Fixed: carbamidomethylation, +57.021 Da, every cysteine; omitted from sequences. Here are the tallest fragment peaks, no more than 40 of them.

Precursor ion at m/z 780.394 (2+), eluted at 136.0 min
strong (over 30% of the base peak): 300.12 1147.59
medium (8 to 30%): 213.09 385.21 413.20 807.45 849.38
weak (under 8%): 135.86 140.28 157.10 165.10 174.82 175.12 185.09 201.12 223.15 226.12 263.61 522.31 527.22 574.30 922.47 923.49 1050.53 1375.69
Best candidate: SPDIPQDWVSFLR
Estimated probability: 0.99
Competing matches: -
Modified residues: none | Formula: C72H106N18O21 | Matched intensity: 88% | Backbone bonds with an ion: 8 of 12 | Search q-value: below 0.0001 | From protein: Insulin-like growth factor-binding protein 3 receptor (TMEM219, Q86XT9) | Residues: 50-62 | Taxon: Homo sapiens | Precursor neutral mass: 1558.773 Da | Residues the ladder does not order: S1-P2, W8-V9, S10-L12
Explained peaks: 157.10 (a2) | 175.12 (y1) | 185.09 (b2) | 213.09 (int(PD)) | 226.12 (int(PQ)) | 300.12 (b3) | 385.21 (a4) | 413.20 (b4) | 522.31 (y4) | 527.22 (int(PQDW)) | 574.30 (y9++) | 807.45 (y6) | 922.47 (y7) | 1050.53 (y8) | 1147.59 (y9) | 1375.69 (y11)

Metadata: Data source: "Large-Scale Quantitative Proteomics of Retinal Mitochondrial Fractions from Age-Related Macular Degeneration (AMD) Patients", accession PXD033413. The sample material stems from Homo sapiens. Cleaved with trypsin. Measurements were performed with Orbitrap Fusion Lumos as the instrument.